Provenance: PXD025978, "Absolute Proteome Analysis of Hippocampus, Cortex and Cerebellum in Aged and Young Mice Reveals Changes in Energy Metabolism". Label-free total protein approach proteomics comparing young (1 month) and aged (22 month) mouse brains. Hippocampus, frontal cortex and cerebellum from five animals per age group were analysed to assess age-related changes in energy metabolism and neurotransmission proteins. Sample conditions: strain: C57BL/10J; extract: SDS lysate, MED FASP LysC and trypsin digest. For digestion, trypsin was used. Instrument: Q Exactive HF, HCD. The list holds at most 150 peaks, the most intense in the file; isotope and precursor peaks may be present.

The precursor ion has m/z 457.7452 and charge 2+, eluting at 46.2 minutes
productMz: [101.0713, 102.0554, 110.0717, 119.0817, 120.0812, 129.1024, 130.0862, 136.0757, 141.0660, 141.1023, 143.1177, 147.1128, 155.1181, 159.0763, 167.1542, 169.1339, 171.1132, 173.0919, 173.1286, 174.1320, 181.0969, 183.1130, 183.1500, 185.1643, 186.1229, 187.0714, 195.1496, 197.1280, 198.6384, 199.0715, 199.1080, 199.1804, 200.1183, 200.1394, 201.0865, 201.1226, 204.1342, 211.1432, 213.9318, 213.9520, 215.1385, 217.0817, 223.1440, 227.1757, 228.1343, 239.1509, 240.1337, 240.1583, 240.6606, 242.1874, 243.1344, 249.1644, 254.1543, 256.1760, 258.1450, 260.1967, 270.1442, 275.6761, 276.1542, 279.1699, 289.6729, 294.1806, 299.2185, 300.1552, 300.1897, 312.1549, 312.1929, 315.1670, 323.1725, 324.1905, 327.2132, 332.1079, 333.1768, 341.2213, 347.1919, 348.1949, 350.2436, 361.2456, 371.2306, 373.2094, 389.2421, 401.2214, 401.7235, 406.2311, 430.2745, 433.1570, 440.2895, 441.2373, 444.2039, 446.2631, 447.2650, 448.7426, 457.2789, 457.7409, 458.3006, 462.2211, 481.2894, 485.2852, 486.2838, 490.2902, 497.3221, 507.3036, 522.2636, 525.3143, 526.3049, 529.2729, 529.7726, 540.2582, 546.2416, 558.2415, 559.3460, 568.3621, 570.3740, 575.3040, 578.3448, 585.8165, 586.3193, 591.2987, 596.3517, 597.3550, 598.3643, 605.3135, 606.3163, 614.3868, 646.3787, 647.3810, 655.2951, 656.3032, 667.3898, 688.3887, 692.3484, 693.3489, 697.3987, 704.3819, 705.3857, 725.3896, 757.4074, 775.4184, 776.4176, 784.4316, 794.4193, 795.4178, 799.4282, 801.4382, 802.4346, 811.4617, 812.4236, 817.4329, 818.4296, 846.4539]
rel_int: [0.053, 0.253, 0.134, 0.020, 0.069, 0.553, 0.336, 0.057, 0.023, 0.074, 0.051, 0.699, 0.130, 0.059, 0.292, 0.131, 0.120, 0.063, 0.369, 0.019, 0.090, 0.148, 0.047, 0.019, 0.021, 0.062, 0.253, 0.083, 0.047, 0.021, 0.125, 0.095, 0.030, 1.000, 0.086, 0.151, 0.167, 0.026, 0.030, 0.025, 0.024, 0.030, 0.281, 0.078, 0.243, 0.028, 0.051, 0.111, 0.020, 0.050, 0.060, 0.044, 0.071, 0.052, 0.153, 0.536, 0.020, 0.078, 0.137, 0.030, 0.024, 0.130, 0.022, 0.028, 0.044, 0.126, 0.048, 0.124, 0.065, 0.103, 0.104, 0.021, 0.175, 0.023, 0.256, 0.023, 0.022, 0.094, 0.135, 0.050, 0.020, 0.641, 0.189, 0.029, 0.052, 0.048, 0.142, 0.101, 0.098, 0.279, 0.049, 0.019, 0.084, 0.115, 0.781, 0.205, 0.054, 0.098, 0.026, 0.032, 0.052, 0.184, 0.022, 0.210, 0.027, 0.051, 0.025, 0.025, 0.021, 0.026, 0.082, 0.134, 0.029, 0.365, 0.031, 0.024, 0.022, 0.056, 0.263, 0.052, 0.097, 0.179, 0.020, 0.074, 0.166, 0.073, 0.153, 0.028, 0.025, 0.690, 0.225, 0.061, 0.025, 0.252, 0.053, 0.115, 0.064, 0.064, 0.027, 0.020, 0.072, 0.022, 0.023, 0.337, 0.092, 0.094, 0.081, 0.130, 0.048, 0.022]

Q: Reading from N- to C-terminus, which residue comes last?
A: It is lysine (K).

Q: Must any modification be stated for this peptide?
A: No reportable modification.

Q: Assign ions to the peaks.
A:
147.1128,y1 +K
260.1967,y2 +I
389.2421,y3 +E
446.2631,y4 +G
575.3040,y5 +E
688.3887,y6 +I
817.4329,y7 +E
655.2951,b6
129.1024,y1-H2O
130.0862,y1-NH3
242.1874,y2-H2O
371.2306,y3-H2O
799.4282,y7-H2O
199.1080,a2
312.1929,a3
448.7426,precursor-H2O++
300.1552,int IEG
102.0554,immonium E
447.2650,y4 isotope
656.3032,b6 isotope
818.4296,y7 isotope

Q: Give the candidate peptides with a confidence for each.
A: PEIEGEIK (prob. 99%)

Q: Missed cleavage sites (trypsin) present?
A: No missed sites.